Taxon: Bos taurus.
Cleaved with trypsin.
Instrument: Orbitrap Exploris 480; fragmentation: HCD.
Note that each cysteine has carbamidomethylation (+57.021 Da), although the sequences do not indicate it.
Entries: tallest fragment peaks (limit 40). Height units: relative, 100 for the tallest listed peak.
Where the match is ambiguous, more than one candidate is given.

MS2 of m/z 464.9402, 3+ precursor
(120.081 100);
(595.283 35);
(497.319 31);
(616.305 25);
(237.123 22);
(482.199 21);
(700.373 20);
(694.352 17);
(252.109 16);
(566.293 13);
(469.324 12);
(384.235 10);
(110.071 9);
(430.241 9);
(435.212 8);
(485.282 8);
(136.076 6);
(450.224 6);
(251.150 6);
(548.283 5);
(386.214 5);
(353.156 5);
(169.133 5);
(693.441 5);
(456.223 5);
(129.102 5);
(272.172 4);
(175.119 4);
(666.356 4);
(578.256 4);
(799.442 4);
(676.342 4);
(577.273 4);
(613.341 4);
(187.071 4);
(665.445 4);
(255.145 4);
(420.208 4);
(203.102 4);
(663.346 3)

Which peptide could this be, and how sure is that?
1. RLNIPVSQVNPR, probability 99%

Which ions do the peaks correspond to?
{"175.12": "y1", "255.15": "y2-NH3", "272.17": "y2", "384.24": "b3", "386.21": "y3", "469.32": "a4", "485.28": "y4", "497.32": "b4", "613.34": "y5", "665.45": "a6", "693.44": "b6", "700.37": "y6", "799.44": "y7"}

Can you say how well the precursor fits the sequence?
The expected m/z is 464.9405, making the error -0.7 ppm.

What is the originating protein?
Sodium/potassium-transporting ATPase subunit alpha-1 (ATP1A1, Q08DA1), residues 645 to 656; it is shared, with other genes numbering 2.